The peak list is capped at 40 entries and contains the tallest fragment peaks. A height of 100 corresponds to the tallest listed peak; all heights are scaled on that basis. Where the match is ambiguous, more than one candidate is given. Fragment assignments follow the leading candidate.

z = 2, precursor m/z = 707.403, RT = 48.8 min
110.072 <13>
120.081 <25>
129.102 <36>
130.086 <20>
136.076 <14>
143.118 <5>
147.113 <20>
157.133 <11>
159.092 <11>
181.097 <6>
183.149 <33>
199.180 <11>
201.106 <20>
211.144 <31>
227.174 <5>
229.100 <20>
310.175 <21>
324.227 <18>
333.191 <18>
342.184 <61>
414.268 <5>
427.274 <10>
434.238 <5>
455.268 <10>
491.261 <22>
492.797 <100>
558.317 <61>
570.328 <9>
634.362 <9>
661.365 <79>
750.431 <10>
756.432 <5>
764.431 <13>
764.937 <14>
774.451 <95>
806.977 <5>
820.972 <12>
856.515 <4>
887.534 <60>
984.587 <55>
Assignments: 492.797 -> y9++, 774.451 -> y7+, 661.365 -> y6+, 558.317 -> y10++, 342.184 -> int. MPL, 887.534 -> y8+, 984.587 -> y9+, 129.102 -> y1-H2O+, 183.149 -> int. PL-CO, 211.144 -> int. PL, 491.261 -> y4+, 201.106 -> int. MP-CO, 147.113 -> y1+, 229.100 -> int. MP, 130.086 -> y1-NH3+, 324.227 -> int. PLI, 333.191 -> y2+, 159.092 -> imm W, 199.180 -> int. LI-CO, 455.268 -> int. MPLI, 756.432 -> y7-H2O+, 434.238 -> y3+, 227.174 -> int. LI
Candidates:
- [Acetyl]-QKMPLIGLGTWK: fairly high
Mods: acetylation on the N-terminus | Calculated monoisotopic mass: 1412.7850 Da | Explained intensity: 81% | Organism: Homo sapiens | Residues the ladder does not order: Q1-K2, G7-L8

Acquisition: Species: Homo sapiens. The fragments were produced by HCD.